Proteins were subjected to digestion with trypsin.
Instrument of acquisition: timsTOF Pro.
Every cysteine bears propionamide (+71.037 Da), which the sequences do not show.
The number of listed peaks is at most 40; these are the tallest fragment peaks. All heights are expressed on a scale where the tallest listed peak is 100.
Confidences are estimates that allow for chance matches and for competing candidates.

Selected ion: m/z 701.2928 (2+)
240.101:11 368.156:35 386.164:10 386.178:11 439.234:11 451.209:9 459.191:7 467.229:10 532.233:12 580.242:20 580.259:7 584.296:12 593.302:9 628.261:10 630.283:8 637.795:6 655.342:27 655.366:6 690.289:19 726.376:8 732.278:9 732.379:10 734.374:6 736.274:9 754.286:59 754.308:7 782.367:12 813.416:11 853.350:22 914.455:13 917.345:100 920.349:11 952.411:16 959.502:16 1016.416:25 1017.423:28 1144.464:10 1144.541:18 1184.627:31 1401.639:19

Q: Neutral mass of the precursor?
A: 1400.571 Da; that is (m/z − 1.00728) times 2.

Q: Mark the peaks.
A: 240.101 b(2)-H2O, 368.156 b(3)-H2O, 386.164 b(3), 467.229 b(4)-H2O, 580.242 y(4), 628.261 y(9)-NH3++, 630.283 b(5)-H2O, 690.289 y(5)-CH4SO, 736.274 y(5)-H2O, 754.286 y(5), 853.350 y(6)-CH4SO, 917.345 y(6), 952.411 y(7)-CH4SO, 1016.416 y(7), 1017.423 y(7) iso1, 1144.464 y(8)

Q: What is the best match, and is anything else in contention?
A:
1. EQQVYCEEM(ox)R - near certain